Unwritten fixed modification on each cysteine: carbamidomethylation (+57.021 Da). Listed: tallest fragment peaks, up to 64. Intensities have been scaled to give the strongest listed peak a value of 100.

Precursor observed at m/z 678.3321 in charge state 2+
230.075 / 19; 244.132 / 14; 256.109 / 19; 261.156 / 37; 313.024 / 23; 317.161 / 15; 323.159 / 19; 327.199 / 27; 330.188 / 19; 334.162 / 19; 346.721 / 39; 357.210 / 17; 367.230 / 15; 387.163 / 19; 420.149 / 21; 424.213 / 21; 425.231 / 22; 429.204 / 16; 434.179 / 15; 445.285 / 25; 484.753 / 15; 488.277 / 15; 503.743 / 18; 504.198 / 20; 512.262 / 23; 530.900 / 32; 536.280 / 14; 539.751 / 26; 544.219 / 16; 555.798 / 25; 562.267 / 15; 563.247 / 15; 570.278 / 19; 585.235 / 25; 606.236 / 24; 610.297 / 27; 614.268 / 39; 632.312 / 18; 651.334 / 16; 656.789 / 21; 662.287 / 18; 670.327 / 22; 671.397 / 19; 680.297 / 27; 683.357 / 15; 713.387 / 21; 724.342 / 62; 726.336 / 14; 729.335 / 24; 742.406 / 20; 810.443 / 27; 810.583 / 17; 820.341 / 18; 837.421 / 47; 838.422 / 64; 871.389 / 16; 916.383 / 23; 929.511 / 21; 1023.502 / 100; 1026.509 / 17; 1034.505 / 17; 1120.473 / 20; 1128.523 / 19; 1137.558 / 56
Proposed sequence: AFNWLNWYGGK (confident, 99%)
Modified residues: none
Molecular formula: C67H86N16O15
Precursor mass error: +2.8 ppm
Intensity explained: 29%
Cleavages seen: 7 of 10
Protein match: Methionine--tRNA ligase (metG, B8H5U4)
Organism: Caulobacter vibrioides
Peak assignments: {"y_3-17": 244.132, "y_3": 261.156, "y_4": 424.213, "y_8-17^2": 503.743, "y_8^2": 512.262, "y_5": 610.297, "b_5": 632.312, "y_6": 724.342, "b_6-17": 729.335, "y_7": 837.421, "y_8": 1023.502, "y_9": 1137.558}

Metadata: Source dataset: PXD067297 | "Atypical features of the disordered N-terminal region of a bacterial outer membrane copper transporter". Source organism: Caulobacter vibrioides NA1000. Protein digestion was performed with trypsin. The instrument was timsTOF Pro.